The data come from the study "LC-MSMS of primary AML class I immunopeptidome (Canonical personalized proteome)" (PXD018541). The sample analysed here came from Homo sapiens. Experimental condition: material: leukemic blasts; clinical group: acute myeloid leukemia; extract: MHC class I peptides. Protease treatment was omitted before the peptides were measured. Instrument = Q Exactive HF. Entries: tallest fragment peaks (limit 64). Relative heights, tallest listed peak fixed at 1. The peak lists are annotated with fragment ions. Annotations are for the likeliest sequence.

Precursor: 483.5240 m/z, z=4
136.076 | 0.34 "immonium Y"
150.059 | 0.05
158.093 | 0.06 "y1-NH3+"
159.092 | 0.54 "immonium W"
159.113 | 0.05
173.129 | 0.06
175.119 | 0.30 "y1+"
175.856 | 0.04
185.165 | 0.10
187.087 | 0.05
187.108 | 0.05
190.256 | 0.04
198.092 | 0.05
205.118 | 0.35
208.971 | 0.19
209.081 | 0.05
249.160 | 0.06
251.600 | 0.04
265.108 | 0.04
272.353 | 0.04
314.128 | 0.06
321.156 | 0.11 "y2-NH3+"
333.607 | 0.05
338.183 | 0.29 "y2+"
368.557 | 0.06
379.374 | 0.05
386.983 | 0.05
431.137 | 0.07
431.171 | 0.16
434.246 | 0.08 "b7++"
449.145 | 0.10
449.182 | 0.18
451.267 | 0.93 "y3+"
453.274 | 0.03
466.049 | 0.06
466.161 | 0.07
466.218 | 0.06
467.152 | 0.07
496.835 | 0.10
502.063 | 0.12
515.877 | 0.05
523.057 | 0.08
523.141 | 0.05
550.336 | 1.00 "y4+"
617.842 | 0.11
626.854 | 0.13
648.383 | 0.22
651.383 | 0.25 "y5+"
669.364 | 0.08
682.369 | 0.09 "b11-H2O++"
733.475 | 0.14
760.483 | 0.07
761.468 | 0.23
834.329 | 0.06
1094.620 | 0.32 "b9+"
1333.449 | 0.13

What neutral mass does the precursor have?
1930.067 Da, calculated as (m/z − 1.00728) × 4.

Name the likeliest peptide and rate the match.
SKRNPRQINWTVLYR
Probability correct: 99%
Other contenders: none

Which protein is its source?
Large ribosomal subunit protein eL24 (RPL24, P83731), residues 42 to 56.